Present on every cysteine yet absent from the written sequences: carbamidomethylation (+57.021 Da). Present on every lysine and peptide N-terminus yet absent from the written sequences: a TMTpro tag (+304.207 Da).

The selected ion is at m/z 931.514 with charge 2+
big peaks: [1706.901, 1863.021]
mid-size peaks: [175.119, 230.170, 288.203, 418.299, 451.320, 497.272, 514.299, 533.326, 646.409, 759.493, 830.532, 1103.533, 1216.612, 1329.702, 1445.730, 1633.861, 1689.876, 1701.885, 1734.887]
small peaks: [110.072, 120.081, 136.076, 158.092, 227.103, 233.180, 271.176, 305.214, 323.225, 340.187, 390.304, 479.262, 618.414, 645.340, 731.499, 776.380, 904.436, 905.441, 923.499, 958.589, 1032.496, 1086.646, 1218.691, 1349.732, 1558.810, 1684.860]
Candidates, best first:
1. LDLIAQQMMPEIR	99%
Formula: C75[13C]7H141N19[15N]2O23S2; Calculated mass: 1861.0126 Da; Intensity explained: 37%; Cleavages seen: 11 of 12; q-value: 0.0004; Species: Python bivittatus; Neutral mass: 1861.013 Da
Fragment ions: 175.12: y1 +R, 288.20: y2 +I, 514.30: y4 +PE, 645.34: y5 +M, 776.38: y6 +M, 904.44: y7 +Q, 1032.50: y8 +Q, 1103.53: y9 +A, 1216.61: y10 +I, 1329.70: y11 +L, 418.30: b1 +L, 533.33: b2 +D, 646.41: b3 +L, 759.49: b4 +I, 830.53: b5 +A, 958.59: b6 +Q, 1086.65: b7 +Q, 158.09: y1-NH3, 271.18: y2-NH3, 497.27: y4-NH3, 390.30: a1, 618.41: a3, 731.50: a4, 340.19: int. PEI, 305.21: tag ion

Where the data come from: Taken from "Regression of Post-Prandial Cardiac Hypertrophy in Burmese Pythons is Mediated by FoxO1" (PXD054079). Origin (species): Python bivittatus. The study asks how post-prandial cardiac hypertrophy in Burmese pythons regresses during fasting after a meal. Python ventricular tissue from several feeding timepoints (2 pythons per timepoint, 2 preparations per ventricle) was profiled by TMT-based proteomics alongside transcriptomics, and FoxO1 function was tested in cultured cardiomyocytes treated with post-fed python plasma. Conditions of this sample: material: heart ventricle tissue; mixed: pooled feeding timepoints (TMT multiplex). Proteins were proteolysed with trypsin. The instrument used was Q Exactive HF-X. Where isotope peaks gave a fragment's charge, it was converted to its singly charged m/z.